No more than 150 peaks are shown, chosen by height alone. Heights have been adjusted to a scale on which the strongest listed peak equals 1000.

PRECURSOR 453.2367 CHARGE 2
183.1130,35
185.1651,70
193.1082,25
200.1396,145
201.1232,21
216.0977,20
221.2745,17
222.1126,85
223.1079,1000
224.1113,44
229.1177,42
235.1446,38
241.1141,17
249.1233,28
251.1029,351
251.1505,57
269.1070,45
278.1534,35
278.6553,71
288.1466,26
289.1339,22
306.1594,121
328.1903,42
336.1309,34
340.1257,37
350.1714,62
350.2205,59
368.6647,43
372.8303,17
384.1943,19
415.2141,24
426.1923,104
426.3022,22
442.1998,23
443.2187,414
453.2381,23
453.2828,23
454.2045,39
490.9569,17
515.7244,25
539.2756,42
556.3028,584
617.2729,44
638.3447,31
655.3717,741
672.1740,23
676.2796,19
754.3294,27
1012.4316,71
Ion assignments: y2+ = 306.1594, y3+ = 443.2187, y4+ = 556.3028, y4++ = 278.6553, y5+ = 655.3717, y5++ = 328.1903, b2+ = 251.1029, b3+ = 350.1714, y2-H2O+ = 288.1466, y2-NH3+ = 289.1339, y3-NH3+ = 426.1923, y4-NH3+ = 539.2756, y5-NH3+ = 638.3447, a2+ = 223.1079, precursor++ = 453.2381, internal HM-CO = 241.1141, internal IH = 251.1505, internal HM = 269.1070, internal VIH = 350.2205, a2+ isotope = 224.1113
Peptide candidates:
* SYVIHMR | secure, 99%
Modified residues: none
Elemental formula: C40H64N12O10S
Calculated monoisotopic mass: 904.4589 Da
Precursor mass error: -0.1 ppm
Intensity explained: 78%
Source protein: DNA-directed RNA polymerase I subunit RPA190 (RPA190, P10964)
Position in protein: 1289-1295
Precursor neutral mass: 904.459 Da

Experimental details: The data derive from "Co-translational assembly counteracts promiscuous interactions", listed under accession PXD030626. Material from Saccharomyces cerevisiae was analysed. Experimental condition: material: affinity pull-down eluate. Proteins were proteolysed with trypsin. Measured on Orbitrap Fusion Lumos. Fragment peaks have been charge-reduced to 1+ wherever their charge could be determined.